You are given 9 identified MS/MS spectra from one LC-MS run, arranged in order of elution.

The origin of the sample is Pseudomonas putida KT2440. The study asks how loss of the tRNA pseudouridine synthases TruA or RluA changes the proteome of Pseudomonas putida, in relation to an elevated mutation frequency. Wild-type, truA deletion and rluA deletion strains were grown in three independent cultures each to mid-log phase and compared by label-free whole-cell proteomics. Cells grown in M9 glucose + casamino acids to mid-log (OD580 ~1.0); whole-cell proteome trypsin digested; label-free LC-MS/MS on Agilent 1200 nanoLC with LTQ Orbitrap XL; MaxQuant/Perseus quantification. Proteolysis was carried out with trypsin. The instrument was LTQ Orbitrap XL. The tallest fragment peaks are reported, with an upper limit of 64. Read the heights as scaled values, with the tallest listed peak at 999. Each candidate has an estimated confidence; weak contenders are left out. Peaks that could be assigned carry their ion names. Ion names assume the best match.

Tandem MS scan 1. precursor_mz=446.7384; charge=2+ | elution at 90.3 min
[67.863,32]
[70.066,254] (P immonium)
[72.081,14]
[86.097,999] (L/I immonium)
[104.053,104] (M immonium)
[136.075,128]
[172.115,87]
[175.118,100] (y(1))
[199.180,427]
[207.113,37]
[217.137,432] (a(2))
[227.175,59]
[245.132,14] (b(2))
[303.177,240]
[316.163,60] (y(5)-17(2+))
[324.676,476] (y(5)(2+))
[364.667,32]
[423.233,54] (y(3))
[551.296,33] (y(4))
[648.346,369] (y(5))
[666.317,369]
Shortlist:
- MLPQTFR, 0.95
Mods: none
Calculated mass: 891.4637 Da
Explained intensity: 67%
Protein's organism: Pseudomonas putida

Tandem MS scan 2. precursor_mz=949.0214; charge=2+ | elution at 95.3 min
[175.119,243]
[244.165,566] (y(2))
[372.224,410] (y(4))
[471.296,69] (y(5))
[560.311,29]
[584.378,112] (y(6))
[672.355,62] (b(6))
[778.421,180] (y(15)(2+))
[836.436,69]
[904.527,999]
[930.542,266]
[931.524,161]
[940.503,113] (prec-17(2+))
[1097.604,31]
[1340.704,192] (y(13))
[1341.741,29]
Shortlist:
- ILDSKDQNTQAVLVGAPK, 0.90
Mods: none
Calculated mass: 1896.0316 Da
Explained intensity: 48%
Protein's organism: Pseudomonas putida

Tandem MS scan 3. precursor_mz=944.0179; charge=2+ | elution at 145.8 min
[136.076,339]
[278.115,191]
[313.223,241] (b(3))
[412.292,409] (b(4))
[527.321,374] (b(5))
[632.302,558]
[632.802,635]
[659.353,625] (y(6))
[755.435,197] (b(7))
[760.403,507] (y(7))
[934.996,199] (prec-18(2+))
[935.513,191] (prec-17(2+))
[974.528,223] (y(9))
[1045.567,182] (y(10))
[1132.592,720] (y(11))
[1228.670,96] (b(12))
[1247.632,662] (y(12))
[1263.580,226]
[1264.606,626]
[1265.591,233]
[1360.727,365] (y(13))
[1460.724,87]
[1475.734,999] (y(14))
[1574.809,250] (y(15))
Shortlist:
- KALVDLDSATLTGPQMVK, 0.90
- KALVDLDSTALTGPQMVK, 0.05
Another sequence also explains some of the peaks.
Mods: none
Calculated mass: 1886.0183 Da
Explained intensity: 68%
Protein's organism: Pseudomonas putida

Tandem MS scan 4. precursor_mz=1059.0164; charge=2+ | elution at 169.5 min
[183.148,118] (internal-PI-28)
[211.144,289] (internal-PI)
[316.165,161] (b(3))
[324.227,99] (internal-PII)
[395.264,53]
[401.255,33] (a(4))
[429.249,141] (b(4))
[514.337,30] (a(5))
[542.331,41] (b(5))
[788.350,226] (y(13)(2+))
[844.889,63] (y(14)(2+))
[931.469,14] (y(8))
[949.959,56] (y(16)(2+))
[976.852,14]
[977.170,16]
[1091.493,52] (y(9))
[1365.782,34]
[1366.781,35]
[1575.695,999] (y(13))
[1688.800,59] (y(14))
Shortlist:
- AFPIIPC(cam)NLC(cam)GSQENLQR, 0.90
Mods: carbamidomethylation on C7 and carbamidomethylation on C10
Calculated mass: 2116.0194 Da
Explained intensity: 94%
Protein's organism: Pseudomonas putida

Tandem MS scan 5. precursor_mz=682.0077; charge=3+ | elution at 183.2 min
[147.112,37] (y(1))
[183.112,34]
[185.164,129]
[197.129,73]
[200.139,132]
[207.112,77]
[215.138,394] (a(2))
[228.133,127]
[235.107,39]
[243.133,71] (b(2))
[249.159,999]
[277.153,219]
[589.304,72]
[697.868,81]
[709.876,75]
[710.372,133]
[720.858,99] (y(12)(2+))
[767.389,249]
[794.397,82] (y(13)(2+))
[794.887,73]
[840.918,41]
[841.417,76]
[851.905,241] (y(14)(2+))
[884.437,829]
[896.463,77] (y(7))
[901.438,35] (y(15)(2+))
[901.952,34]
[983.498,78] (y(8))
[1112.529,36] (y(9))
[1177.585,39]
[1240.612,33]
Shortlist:
- ELVDFTVQESPFDRFSK, 0.99
Mods: none
Calculated mass: 2042.9949 Da
Explained intensity: 24%
Protein's organism: Pseudomonas putida

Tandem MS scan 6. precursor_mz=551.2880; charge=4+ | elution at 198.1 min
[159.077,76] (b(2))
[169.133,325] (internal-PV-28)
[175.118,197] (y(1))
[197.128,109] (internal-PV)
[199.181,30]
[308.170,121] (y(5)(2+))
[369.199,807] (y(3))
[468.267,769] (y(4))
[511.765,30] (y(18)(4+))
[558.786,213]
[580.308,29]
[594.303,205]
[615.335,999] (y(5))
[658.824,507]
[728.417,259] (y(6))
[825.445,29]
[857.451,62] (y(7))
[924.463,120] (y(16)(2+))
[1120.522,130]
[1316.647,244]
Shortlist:
- ASPVTERLESFGAEIFVGHR, 0.90
Mods: none
Calculated mass: 2201.1229 Da
Explained intensity: 74%
Protein's organism: Pseudomonas putida

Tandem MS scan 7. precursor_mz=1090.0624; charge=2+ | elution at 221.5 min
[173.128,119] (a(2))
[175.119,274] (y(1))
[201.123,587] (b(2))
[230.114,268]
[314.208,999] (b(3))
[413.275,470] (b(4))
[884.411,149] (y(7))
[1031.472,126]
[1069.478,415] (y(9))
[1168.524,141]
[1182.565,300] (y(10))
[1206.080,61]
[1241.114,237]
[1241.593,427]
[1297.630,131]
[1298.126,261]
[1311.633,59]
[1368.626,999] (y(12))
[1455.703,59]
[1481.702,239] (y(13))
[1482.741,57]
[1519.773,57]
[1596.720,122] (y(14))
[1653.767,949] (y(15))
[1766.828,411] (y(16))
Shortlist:
- TVLVLGDIGELGQWAEEGHR, 0.99
Mods: none
Calculated mass: 2178.1069 Da
Explained intensity: 76%
Protein's organism: Pseudomonas putida

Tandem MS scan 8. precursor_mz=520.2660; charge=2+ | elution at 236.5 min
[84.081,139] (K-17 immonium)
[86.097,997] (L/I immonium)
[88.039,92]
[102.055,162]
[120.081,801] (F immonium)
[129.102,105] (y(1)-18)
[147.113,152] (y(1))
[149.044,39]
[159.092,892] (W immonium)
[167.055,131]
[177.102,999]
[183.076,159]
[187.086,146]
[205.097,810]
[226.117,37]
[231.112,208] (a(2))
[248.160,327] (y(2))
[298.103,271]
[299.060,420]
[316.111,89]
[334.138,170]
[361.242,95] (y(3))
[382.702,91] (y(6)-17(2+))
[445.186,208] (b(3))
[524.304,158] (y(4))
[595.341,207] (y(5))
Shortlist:
- (pyro)-QFWAYLTK, 0.99
Mods: cyclisation to pyroglutamate on the N-terminus
Calculated mass: 1038.5175 Da
Explained intensity: 55%
Protein's organism: Pseudomonas putida

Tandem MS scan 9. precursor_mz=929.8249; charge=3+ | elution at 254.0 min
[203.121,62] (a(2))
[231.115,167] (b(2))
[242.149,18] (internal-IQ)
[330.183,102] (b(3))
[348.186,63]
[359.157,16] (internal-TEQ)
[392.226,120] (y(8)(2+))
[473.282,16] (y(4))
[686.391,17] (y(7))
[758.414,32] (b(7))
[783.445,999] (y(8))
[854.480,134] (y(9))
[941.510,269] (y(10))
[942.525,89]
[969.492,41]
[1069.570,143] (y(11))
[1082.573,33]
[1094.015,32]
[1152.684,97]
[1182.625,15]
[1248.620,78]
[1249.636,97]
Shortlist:
- VMVIDSIQTIFTEQLQSAPGGVAQVR, 0.90
Mods: none
Calculated mass: 2786.4637 Da
Explained intensity: 79%
Protein's organism: Pseudomonas putida